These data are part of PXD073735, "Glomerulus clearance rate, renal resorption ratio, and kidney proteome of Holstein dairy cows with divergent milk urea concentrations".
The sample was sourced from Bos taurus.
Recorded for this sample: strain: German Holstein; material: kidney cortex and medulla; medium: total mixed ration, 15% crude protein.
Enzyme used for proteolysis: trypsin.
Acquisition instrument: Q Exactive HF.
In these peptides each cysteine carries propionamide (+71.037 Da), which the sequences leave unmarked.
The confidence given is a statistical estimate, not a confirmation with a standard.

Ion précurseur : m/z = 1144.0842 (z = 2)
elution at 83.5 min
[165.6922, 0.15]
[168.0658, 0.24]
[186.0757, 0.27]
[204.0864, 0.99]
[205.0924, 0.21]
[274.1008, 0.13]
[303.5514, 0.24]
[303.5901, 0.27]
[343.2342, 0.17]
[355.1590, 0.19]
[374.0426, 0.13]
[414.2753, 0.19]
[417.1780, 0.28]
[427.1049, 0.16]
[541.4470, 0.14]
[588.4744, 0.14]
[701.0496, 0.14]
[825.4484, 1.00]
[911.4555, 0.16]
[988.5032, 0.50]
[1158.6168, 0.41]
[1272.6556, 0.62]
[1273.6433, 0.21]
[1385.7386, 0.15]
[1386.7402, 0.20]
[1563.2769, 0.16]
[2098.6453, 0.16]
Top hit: DGTVLCELINGLYPEGQAPVK
Confidence: probable, 90%
Formula: C101H163N25O33S
Monoisotopic mass: 2286.1566 Da
Share of listed intensity explained: 51%
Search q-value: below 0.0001
Precursor neutral mass: 2286.154 Da
Ions assigned: 825.45: y(8); 1272.66: y(12); 988.50: y(9); 1158.62: y(11); 417.18: internal LCE; 1386.74: y(13) isotope; 355.16: b(4)-H2O; 414.28: y(4); 343.23: y(3); 1385.74: y(13); 274.10: b(3)